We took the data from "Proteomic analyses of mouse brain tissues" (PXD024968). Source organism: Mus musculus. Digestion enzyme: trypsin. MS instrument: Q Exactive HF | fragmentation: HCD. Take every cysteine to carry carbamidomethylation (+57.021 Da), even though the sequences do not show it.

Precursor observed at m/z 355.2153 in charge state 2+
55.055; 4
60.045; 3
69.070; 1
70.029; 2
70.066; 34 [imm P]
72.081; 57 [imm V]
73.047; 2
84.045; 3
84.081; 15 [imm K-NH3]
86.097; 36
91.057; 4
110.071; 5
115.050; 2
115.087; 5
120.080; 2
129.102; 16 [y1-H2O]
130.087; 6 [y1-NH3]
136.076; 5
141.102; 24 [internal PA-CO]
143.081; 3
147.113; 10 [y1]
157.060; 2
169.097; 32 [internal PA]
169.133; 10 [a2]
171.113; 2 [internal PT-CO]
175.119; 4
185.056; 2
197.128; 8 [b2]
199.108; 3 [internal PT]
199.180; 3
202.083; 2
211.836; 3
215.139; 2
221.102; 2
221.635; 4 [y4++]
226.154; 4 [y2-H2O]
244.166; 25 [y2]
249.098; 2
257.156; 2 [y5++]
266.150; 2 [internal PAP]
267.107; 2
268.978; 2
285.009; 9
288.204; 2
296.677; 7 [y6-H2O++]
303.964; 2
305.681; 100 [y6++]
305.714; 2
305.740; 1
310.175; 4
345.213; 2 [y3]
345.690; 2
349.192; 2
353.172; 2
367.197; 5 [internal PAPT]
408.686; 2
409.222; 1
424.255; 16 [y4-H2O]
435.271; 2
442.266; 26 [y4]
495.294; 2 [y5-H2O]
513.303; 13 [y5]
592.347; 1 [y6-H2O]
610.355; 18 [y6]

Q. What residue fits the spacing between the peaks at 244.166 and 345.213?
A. A residue mass of 101.048, that of threonine (T), matches the observed gap of 101.047.

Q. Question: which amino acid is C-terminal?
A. K, that is, lysine.

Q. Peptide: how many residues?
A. 7 amino acid residues.

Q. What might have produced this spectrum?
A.
1. VPAPTPK (0.99)

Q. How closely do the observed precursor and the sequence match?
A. m/z (calc) = 355.2158; error = -1.4 ppm.

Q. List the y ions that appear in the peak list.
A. y1, y2, y3, y4, y5 and y6.